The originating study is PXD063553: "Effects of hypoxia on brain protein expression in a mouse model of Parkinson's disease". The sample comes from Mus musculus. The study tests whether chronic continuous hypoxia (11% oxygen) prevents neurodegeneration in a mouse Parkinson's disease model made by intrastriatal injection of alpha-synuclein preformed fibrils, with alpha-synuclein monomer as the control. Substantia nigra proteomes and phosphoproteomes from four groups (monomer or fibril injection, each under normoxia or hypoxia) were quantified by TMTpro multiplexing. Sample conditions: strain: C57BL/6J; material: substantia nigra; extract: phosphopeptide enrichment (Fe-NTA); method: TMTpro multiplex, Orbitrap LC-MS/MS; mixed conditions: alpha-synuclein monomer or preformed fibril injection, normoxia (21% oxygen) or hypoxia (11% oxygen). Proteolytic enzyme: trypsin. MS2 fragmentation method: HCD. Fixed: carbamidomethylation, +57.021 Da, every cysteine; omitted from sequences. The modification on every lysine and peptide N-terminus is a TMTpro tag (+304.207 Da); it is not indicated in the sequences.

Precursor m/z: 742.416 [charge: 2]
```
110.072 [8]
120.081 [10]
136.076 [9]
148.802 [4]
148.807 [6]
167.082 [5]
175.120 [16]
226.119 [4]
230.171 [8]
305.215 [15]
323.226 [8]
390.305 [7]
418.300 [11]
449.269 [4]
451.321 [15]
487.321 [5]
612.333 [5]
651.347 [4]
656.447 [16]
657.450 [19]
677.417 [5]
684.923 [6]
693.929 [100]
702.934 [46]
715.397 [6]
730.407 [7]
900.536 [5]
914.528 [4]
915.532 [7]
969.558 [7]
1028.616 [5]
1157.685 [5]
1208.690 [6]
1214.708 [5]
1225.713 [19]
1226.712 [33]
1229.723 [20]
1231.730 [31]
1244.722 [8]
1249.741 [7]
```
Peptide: IS[Phospho]QDLALIAR
Probability: 0.90
Modified residues: phosphorylation on S2
Chemical formula: C56[13C]7H112N15[15N]2O21P
Calculated mass: 1482.8132 Da
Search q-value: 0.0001
Organism: Mus musculus
Explained peaks: y1 175.120, tag ion 305.215, a1 390.305, b1 418.300, b2-H3PO4 487.321, y6 656.447, b4-H3PO4 730.407, b6-H3PO4 914.528